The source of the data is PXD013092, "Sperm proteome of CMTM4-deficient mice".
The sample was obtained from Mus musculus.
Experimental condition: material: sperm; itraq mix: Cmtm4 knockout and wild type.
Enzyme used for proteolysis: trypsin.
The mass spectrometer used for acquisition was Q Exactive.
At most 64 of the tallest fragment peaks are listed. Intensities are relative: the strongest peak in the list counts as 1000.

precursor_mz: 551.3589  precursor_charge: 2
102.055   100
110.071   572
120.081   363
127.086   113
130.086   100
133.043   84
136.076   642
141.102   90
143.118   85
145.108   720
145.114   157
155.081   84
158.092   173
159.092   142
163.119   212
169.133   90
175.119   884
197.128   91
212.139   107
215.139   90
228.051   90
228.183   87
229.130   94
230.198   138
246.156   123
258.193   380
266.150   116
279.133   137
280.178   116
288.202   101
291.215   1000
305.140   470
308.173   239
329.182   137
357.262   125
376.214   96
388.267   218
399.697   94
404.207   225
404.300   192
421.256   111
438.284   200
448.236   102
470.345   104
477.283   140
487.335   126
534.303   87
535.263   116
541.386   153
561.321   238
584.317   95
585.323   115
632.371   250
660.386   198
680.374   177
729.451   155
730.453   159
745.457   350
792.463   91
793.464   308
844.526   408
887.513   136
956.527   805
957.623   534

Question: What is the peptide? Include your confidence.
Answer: [iTRAQ4plex]-LVLAVSSLR (99%)

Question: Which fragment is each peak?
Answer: 175.119 y1, 288.202 y2, 632.371 y6, 745.457 y7, 844.526 y8, 258.193 b1, 357.262 b2, 470.345 b3, 541.386 b4, 158.092 y1-17, 308.173 y6-17^2+, 230.198 a1, 145.108 tag ion

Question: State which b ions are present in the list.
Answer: b1, b2, b3 and b4.

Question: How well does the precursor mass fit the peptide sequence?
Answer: Expected m/z 551.3592; deviation -0.6 ppm.

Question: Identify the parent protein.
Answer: Protein mono-ADP-ribosyltransferase PARP12 (Parp12, Q8BZ20), residues 74 to 82.